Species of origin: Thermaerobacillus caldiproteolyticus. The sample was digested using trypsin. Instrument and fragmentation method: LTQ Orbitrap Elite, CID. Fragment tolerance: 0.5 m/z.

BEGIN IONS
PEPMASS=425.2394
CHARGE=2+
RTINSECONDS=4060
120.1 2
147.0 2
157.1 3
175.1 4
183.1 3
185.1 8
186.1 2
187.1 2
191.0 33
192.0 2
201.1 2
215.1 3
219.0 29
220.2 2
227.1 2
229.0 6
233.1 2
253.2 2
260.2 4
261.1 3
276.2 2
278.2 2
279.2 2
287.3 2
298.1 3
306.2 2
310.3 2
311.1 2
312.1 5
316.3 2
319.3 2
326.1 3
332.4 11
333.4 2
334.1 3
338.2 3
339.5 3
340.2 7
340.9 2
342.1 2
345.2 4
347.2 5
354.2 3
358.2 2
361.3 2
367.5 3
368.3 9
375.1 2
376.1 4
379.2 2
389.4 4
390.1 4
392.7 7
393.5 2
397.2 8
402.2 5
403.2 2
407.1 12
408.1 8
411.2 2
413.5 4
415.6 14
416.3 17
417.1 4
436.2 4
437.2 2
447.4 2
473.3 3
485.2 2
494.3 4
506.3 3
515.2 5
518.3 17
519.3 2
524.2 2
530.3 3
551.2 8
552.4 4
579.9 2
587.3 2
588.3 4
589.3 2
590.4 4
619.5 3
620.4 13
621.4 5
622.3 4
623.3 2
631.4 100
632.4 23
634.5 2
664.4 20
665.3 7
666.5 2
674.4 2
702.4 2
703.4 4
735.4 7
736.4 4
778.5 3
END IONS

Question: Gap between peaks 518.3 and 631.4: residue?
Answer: Subtraction gives 113.1, which matches the residue mass of leucine or isoleucine (L/I) (113.1).

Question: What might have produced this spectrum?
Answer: AFLEEIK
Confidence: 98%

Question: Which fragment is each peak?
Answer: {"147.0": "y1", "260.2": "y2", "389.4": "y3", "518.3": "y4", "631.4": "y5", "778.5": "y6", "219.0": "b2", "332.4": "b3", "703.4": "b6", "191.0": "a2", "416.3": "precursor-H2O++", "519.3": "y4 iso1", "632.4": "y5 iso1"}